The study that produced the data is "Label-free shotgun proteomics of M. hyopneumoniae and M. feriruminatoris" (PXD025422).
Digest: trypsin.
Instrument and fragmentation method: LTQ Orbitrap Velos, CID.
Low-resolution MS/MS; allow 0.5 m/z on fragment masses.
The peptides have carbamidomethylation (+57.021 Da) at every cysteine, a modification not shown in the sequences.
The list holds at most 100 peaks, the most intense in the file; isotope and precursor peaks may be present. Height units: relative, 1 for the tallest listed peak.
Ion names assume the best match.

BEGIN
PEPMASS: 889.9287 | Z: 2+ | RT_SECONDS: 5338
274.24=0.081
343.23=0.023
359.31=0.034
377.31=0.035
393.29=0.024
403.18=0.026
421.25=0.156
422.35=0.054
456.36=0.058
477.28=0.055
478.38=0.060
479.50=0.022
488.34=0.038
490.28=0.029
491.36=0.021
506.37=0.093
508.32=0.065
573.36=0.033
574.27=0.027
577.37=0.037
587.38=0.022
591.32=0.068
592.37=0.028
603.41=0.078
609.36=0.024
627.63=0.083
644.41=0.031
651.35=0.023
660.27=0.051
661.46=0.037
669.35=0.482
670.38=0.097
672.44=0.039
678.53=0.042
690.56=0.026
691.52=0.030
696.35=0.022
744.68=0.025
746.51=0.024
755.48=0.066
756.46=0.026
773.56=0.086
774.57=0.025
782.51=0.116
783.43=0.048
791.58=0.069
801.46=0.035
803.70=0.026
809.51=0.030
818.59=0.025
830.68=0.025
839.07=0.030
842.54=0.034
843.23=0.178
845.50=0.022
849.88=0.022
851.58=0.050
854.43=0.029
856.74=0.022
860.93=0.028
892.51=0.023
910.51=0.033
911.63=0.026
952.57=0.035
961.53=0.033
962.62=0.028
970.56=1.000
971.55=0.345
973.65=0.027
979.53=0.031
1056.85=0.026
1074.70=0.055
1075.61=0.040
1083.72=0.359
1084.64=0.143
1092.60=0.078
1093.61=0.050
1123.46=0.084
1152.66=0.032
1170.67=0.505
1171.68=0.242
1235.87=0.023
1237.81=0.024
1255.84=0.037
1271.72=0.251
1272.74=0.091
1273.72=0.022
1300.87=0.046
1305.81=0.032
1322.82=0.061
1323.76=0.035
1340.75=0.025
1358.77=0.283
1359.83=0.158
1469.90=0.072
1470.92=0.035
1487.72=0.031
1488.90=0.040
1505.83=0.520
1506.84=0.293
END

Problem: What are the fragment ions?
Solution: 377.31 (y3 +ETK) | 506.37 (y4 +E) | 669.35 (y5 +Y) | 782.51 (y6 +I) | 970.56 (y8 +TS) | 1083.72 (y9 +I) | 1170.67 (y10 +S) | 1271.72 (y11 +T) | 1358.77 (y12 +S) | 1505.83 (y13 +F) | 274.24 (b2 +CI) | 421.25 (b3 +F) | 508.32 (b4 +S) | 609.36 (b5 +T) | 696.35 (b6 +S) | 809.51 (b7 +I) | 910.51 (b8 +T) | 1273.72 (b11 +SIY) | 359.31 (y3-H2O) | 488.34 (y4-H2O) | 651.35 (y5-H2O) | 851.58 (y7-H2O) | 952.57 (y8-H2O) | 1152.66 (y10-H2O) | 627.63 (y11-H2O^2) | 1340.75 (y12-H2O) | 1487.72 (y13-H2O) | 403.18 (b3-H2O) | 490.28 (b4-H2O) | 591.32 (b5-H2O) | 892.51 (b8-H2O) | 979.53 (b9-H2O) | 1092.60 (b10-H2O) | 393.29 (a3) | 422.35 (b3+i) | 670.38 (y5+i) | 783.43 (y6+i) | 971.55 (y8+i) | 1084.64 (y9+i) | 1093.61 (b10-H2O+i) | 1171.68 (y10+i) | 1272.74 (y11+i) | 1359.83 (y12+i) | 1506.84 (y13+i)

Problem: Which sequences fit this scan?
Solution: CIFSTSITSIYEETK
Reliability: near certain

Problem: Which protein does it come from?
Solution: ribose-phosphate diphosphokinase (prsA, Q5ZZN2, Mesomycoplasma hyopneumoniae), residues 307 to 321.

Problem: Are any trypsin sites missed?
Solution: None.